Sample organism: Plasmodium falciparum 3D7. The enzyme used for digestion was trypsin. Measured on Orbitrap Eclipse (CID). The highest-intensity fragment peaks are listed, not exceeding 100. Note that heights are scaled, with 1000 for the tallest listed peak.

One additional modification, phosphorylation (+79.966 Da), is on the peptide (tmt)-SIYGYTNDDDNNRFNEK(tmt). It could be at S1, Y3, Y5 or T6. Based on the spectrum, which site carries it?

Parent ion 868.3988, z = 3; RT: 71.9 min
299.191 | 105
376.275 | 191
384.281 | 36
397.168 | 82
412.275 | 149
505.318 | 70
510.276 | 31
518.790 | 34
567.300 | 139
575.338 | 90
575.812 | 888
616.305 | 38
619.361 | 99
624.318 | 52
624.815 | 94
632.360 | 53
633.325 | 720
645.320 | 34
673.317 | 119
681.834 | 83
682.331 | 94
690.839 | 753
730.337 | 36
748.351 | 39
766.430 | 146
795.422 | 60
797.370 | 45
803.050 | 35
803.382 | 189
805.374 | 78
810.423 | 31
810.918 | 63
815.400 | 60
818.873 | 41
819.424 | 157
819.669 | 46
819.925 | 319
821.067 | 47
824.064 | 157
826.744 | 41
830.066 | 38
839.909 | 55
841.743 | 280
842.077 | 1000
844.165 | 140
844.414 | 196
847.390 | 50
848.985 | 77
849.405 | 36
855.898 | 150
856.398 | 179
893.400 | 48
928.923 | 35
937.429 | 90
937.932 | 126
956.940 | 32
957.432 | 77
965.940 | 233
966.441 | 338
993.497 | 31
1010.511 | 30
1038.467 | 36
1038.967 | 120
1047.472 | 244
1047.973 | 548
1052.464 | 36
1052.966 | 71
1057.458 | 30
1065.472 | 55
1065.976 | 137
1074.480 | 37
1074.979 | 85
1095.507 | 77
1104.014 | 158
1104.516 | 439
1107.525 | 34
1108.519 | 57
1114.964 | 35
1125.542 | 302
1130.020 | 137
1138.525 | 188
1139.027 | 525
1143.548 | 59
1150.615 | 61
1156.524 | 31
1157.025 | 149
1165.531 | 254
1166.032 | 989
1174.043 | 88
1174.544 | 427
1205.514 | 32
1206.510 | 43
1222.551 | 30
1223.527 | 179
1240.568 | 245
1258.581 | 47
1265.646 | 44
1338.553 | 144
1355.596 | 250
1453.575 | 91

Agreement with b1 at 397.168, y15^2 at 1047.472 and y16^2 at 1104.014 is found for S1 but not for Y3. What is seen for y14^2 at 965.940, y15^2 at 1047.472 and y16^2 at 1104.014 fits S1 and does not fit Y5. ion(s): y14^2 at 965.940, y15^2 at 1047.472 and y16^2 at 1104.014 | fits: S1 | does not fit: T6. The site is S1, that is, (tmt)-S(ph)IYGYTNDDDNNRFNEK(tmt).

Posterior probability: 99%
Peaks accounted for:
mz,ion
575.812,y7^2
690.839,y9^2
633.325,y8^2
1047.973,y15^2 M+1
966.441,y14^2 M+1
1125.542,b8-H3PO4
1355.596,b10-H3PO4
1240.568,b9-H3PO4
1047.472,y15^2
965.940,y14^2
376.275,y1
1223.527,b8
856.398,y12^2 M+1
1104.014,y16^2
855.898,y12^2
412.275,b2-H3PO4
766.430,y4
1338.553,b9
567.300,y7-NH3^2
1065.976,b16-H3PO4^2 M+1
937.932,y13^2 M+1
1038.967,y15-NH3^2
673.317,b3
619.361,y3
682.331,y9-NH3^2
624.815,y8-NH3^2
1453.575,b10
937.429,y13^2
575.338,b3-H3PO4
681.834,y9-H2O^2
397.168,b1
805.374,y11^2
1095.507,y16-NH3^2
957.432,y14-NH3^2
505.318,y2
1150.615,y7
795.422,b5-H3PO4
1065.472,b16-H3PO4^2
632.360,b4-H3PO4
624.318,y8-H2O^2
847.390,y12-NH3^2
893.400,b5
1265.646,y8
1206.510,b8-H2O M+1
748.351,y10^2
730.337,b4
1038.467,y15-H2O^2
928.923,y13-NH3^2
645.320,a3
518.790,y6^2
1205.514,b8-H2O
956.940,y14-H2O^2
510.276,y6-NH3^2
1010.511,b7-H3PO4